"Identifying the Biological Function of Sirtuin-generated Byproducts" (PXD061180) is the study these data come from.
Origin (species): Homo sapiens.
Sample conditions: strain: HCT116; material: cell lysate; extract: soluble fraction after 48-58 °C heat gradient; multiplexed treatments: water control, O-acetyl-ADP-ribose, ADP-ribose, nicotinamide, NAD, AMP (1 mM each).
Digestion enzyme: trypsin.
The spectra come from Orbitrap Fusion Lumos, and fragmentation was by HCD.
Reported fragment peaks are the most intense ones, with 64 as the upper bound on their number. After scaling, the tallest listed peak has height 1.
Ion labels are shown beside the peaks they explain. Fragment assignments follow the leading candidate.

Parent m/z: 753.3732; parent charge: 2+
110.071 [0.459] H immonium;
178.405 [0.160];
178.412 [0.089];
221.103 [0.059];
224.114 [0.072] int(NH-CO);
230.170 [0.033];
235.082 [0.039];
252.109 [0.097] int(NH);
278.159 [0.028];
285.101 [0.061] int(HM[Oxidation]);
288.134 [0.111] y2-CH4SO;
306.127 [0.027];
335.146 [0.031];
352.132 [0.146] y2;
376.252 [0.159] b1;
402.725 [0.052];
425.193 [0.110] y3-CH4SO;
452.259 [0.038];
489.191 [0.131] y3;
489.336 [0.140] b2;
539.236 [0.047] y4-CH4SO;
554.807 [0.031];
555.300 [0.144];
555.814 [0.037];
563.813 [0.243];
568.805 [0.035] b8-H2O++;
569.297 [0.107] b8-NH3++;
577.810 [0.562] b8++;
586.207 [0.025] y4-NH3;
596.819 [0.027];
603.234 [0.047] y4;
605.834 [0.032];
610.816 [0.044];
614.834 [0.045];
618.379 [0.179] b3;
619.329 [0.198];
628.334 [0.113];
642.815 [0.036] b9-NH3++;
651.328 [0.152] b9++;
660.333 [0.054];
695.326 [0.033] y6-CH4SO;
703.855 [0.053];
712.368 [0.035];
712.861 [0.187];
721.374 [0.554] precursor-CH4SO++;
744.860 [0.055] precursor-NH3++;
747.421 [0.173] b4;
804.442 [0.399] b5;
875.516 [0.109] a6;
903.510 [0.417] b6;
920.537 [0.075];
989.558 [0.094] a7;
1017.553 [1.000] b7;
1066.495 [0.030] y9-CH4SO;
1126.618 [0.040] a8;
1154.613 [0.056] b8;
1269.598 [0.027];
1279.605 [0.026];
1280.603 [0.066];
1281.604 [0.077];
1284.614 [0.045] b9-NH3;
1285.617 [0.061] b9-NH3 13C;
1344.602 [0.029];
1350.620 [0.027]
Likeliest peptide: [TMTpro]-AIEEGVNHM[Oxidation]W
Assignment confidence: 99%
PTMs: a TMTpro tag on the N-terminus and oxidation on M9
Elemental formula: C60[13C]7H101N15[15N]2O20S
Matched intensity: 73%
Cleavage: one end was not made by the enzyme
Order taken from the database: none